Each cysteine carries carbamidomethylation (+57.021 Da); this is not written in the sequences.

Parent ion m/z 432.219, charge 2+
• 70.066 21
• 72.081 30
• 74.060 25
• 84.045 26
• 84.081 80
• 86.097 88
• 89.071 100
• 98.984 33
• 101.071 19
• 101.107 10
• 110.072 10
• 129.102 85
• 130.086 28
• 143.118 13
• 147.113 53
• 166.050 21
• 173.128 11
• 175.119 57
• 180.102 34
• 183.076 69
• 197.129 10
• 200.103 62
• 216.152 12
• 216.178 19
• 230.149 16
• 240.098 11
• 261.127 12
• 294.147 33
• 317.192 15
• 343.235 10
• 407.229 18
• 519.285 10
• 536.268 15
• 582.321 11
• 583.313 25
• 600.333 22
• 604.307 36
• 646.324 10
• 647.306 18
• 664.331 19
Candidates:
1) AQQELM[Oxidation]K [0.99]
Modifications: oxidation on M6; Monoisotopic mass: 862.4219 Da; Bonds covered: 5 of 6; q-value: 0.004; Protein: Rho GTPase-activating protein 25 (ARHGAP25, P42331); Organism: Homo sapiens; Observed mass: 862.423 Da
Ion assignments:
84.045	Imm-E-H2O
84.081	Imm-K-NH3
86.097	Imm-L/I
101.071	Imm-Q
101.107	Imm-K
129.102	y1-H2O
130.086	y1-NH3
147.113	y1
183.076	b2-NH3
200.103	b2
230.149	y2-CH4SO
294.147	y2
343.235	y3-CH4SO
407.229	y3
536.268	y4
600.333	y5-CH4SO
646.324	y5-H2O
647.306	y5-NH3
664.331	y5

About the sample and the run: Sample origin: Homo sapiens. Conditions of this sample: material: activated CD4+ T cells; clinical group: healthy; extract: anti-V5 immunoprecipitation, in-gel tryptic digest. Peptides were generated by digestion with trypsin. Spectra were acquired by HCD fragmentation; the instrument was Q Exactive HF.